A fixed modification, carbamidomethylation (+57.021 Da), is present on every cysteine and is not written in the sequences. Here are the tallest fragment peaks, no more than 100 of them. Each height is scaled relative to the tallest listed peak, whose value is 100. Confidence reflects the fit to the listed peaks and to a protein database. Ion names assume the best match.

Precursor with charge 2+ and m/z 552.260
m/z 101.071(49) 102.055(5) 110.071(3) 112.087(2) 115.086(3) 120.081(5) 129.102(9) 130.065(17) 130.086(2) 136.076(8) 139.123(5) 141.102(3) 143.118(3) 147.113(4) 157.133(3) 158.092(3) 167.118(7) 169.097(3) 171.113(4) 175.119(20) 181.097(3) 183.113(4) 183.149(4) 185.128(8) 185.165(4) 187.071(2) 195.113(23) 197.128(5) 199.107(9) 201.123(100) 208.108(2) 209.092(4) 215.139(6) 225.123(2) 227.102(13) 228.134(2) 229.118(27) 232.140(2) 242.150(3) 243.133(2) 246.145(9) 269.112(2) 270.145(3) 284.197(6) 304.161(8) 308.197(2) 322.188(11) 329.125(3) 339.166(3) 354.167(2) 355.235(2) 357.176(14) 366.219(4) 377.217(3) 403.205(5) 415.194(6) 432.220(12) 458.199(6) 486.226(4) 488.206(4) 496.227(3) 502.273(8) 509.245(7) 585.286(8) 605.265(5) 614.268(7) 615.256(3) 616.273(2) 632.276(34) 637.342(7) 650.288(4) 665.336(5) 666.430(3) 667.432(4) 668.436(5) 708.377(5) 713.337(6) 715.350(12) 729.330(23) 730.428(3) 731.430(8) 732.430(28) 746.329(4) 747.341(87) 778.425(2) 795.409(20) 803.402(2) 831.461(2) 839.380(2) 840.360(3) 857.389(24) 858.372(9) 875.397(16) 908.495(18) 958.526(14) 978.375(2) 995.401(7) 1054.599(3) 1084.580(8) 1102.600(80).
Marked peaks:
mz,ion
175.119,y(1) +R
304.161,y(2) +E
747.341,y(5) +EQW
243.133,b(2) +EL
357.176,b(3) +N
158.092,y(1)-NH3
729.330,y(5)-H2O
225.123,b(2)-H2O
339.166,b(3)-H2O
102.055,a(1)
215.139,a(2)
101.071,immonium Q
112.087,immonium R-NH3
Leading candidate: ELNEQWER (moderate); else ELNEWQER (very weak)
The order of two neighbouring residues is in doubt.
Observed mass: 1102.505 Da

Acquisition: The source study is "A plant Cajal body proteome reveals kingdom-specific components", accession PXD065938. The sample is from Nicotiana benthamiana. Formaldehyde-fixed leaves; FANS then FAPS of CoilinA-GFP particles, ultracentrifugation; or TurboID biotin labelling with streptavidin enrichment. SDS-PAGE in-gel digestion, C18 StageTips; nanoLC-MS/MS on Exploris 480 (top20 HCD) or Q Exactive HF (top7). Conditions of this sample: material: leaf nuclear fractions and isolated Cajal bodies; extract: fluorescence-activated sorted nuclei and particles, crosslink reversed; method: label-free, Orbitrap Exploris 480, top20 HCD; pooled peak list. Digestion was done with trypsin. The peak lists were processed by MaxQuant, which moves fragments of known charge to their 1+ m/z.